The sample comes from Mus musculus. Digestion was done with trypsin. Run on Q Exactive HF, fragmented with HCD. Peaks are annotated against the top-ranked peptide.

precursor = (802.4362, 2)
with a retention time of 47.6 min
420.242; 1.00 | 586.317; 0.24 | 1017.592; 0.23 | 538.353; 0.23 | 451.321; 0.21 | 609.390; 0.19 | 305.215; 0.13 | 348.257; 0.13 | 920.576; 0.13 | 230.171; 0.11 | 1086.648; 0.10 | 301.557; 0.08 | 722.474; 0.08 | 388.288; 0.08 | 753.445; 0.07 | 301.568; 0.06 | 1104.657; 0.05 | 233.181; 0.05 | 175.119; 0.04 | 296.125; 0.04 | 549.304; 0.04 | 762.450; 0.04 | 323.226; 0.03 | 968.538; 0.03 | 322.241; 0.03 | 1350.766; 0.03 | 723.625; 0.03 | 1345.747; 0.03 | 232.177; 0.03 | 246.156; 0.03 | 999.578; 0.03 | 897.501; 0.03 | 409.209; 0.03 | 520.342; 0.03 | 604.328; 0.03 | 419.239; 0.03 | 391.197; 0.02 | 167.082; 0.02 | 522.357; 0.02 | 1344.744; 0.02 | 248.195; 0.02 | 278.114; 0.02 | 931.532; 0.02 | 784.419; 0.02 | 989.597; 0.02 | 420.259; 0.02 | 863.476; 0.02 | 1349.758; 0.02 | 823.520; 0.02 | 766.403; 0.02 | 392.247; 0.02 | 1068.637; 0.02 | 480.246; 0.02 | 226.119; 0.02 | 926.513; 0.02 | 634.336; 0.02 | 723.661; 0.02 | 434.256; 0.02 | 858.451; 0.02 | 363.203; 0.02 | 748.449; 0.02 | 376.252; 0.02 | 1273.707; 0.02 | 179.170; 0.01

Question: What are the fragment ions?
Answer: 305.22 is tag ion | 392.25 is a1 | 420.24 is b1 | 451.32 is y1 | 520.34 is y2-H2O | 538.35 is y2 | 586.32 is b3-H3PO4 | 609.39 is y3 | 722.47 is y4 | 753.45 is parent-H3PO4²⁺ | 784.42 is b5-H3PO4 | 823.52 is y5 | 897.50 is b6-H3PO4 | 920.58 is y6 | 968.54 is b7-H3PO4 | 989.60 is y7-H3PO4 | 1086.65 is y8-H3PO4

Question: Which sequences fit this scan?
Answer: [TMTpro]-DPS[Phospho]PTLASK[TMTpro]
Match confidence: confident

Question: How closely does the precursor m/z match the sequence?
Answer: That is an error of +3.9 ppm, since the calculated m/z is 802.4330.

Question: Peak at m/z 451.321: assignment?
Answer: Ion y1 is the peak at m/z 451.321: the last residue (K), charge 1+.